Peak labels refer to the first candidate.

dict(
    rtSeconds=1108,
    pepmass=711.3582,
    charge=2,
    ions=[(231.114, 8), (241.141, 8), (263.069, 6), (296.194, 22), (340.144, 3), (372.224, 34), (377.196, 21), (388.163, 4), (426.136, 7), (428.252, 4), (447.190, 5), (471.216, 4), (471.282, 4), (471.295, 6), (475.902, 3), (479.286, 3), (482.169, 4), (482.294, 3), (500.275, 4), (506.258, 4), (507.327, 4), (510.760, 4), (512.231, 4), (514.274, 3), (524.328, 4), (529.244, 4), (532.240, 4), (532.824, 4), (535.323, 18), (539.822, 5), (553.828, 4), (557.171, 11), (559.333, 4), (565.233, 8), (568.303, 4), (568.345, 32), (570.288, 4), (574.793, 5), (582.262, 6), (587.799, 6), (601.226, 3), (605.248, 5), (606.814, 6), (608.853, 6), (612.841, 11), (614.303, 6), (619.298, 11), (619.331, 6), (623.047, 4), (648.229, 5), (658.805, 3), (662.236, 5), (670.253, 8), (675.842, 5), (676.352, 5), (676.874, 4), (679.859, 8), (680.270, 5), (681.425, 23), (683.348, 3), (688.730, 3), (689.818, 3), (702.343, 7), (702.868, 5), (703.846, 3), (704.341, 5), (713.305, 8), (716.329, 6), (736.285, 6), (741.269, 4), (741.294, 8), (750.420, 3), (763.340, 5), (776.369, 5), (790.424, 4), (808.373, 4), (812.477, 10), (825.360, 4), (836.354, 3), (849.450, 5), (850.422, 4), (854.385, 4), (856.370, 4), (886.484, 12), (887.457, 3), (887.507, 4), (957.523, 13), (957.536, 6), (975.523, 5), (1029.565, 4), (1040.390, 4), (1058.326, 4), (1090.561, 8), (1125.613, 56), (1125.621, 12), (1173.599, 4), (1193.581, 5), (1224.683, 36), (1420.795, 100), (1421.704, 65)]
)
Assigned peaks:
372.224: y3 +PQK
471.295: y4 +V
568.345: y5 +P
681.425: y6 +L
812.477: y7 +M
975.523: y8 +Y
1090.561: y9 +D
619.298: y10++ +M(ox)
675.842: y11++ +I
447.190: b4
741.294: b6 +YM
854.385: b7 +L
1173.599: y10-CH4SO
836.354: b7-H2O
702.343: precursor-H2O++
Putative IDs:
#1 AIM(ox)DYMLPVPQK (prob. 99%)
Modified residues: oxidation on M3
Error: -5.3 ppm
Share of listed intensity explained: 19%
Source protein: 1,4-alpha-glucan branching enzyme (Amuc_1751, B2UML3)
Residues: 605-616

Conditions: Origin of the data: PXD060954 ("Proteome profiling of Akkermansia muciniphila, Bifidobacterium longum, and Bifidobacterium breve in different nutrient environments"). The analysed material came from Akkermansia muciniphila ATCC BAA-835. Proteolytic enzyme: trypsin. Recorded on timsTOF Pro.